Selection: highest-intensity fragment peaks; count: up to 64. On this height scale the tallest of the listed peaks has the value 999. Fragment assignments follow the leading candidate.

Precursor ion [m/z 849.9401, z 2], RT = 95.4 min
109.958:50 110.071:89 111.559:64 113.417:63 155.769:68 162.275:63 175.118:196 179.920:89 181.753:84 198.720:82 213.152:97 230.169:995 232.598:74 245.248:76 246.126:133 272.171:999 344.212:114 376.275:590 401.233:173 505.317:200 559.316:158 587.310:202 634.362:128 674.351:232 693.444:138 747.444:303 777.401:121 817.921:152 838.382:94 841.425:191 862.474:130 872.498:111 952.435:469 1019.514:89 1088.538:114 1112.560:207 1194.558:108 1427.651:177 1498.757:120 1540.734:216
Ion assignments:
intact tag	230.169
y1	376.275
b6	952.435
y4	747.444
b4	674.351
y7	1112.560
b3	587.310
y2	505.317
p-NH3²⁺	841.425
b2	401.233
a3	559.316
y5	862.474
y3	634.362
b1	344.212
b8	1194.558
Proposed peptide: [TMT6plex]-NGWSYDIEEK[TMT6plex], 0.99
Bonds covered: 9 of 9
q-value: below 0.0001
Protein: NADH dehydrogenase [ubiquinone] iron-sulfur protein 4, mitochondrial (NDUFS4, A0ABI7XRE6)
Residues the ladder does not order: none

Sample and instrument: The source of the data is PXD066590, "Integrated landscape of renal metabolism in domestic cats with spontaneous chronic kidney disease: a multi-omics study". Origin (species): Felis catus. Sample details: material: kidney cortex. Digestion was done with trypsin. Tandem mass spectra were obtained on Orbitrap Fusion Lumos.